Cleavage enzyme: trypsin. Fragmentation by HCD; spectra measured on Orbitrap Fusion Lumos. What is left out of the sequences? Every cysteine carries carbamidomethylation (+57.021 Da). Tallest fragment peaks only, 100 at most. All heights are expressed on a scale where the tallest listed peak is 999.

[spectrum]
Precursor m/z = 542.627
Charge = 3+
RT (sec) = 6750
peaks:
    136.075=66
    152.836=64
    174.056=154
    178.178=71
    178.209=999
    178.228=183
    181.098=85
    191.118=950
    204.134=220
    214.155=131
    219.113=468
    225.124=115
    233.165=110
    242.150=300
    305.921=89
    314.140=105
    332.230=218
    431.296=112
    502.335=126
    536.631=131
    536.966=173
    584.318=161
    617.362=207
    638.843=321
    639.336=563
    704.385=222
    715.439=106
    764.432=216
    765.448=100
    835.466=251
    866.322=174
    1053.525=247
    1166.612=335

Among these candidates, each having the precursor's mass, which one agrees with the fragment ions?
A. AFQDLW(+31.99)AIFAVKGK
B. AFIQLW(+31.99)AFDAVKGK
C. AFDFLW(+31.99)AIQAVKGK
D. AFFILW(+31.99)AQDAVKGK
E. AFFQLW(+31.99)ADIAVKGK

The answer is B, AFIQLW(+31.99)AFDAVKGK. Matched b and y ion counts: 6 for A, 11 for B, 6 for C, 7 for D and 6 for E.

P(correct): 90%
Assignments:
  191.118 a2
  204.134 y2
  214.155 internal IQ-CO
  219.113 b2
  242.150 internal IQ
  332.230 y3
  431.296 y4
  502.335 y5
  536.631 p-H2O+++
  536.966 p-H2O+++ isotope
  617.362 y6
  638.843 y11-H2O++
  639.336 y11-NH3++
  704.385 y12++
  764.432 y7
  835.466 y8
  1053.525 y9
  1166.612 y10